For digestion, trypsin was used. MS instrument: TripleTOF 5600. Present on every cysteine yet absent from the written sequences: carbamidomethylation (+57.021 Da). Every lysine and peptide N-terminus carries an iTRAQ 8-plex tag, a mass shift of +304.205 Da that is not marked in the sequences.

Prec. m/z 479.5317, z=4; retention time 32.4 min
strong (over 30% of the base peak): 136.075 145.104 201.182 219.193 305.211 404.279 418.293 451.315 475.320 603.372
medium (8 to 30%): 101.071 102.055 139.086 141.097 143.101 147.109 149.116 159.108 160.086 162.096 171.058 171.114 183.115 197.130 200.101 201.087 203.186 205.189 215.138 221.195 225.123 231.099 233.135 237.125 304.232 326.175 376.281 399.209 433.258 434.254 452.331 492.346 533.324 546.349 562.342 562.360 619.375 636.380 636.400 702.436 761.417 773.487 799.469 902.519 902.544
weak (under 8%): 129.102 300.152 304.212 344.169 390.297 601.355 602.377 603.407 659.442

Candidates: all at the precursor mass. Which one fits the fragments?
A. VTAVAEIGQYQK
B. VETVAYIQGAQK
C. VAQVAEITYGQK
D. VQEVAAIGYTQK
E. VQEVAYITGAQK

Option C. Matched b and y ion counts: 2 for A, 3 for B, 9 for C, 3 for D and 2 for E.

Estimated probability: 0.99
Interpreted peaks: 451.315 y1 +K, 636.400 y3 +GQ, 799.469 y4 +Y, 404.279 b1 +V, 475.320 b2 +A, 603.372 b3 +Q, 702.436 b4 +V, 773.487 b5 +A, 902.519 b6 +E, 562.342 y2-NH3, 619.375 y3-NH3, 376.281 a1, 300.152 internal VAE, 101.071 immonium Q, 102.055 immonium E, 136.075 immonium Y, 305.211 whole tag